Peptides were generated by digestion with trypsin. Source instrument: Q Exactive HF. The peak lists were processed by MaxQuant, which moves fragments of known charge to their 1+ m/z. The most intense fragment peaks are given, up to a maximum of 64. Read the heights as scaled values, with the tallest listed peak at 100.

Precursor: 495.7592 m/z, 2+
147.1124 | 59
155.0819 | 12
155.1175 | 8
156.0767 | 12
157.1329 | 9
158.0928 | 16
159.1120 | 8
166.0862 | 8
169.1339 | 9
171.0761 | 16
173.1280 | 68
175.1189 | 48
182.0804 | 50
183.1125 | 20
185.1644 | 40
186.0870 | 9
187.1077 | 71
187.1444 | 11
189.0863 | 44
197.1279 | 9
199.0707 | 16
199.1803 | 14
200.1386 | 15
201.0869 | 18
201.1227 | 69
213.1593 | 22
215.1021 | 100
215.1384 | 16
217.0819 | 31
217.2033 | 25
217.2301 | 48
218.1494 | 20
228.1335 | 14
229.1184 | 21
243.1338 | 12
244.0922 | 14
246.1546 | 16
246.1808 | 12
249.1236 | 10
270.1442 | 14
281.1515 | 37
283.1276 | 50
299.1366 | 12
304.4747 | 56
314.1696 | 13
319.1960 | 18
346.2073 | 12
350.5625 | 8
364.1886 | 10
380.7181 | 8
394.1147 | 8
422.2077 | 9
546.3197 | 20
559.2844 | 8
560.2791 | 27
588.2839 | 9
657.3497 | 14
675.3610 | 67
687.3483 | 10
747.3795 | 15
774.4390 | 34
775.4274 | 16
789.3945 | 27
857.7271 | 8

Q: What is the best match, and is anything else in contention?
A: DTVENLTAK [near certain]

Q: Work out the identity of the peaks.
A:
147.1124 → y1
189.0863 → a2
199.0707 → b2-18
200.1386 → y2-18
201.1227 → y2-17
217.0819 → b2
218.1494 → y2
319.1960 → y3
546.3197 → y5
657.3497 → y6-18
675.3610 → y6
774.4390 → y7

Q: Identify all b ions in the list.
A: b2.

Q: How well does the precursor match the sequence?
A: The m/z should be 495.7587 in theory, so the error is +0.9 ppm.

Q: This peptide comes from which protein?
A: Sperm-associated antigen 5 (SPAG5, Q96R06), residues 843 to 851.

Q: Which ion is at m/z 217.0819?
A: m/z 217.0819, ion b2, the first 2 residues (DT), charge 1+.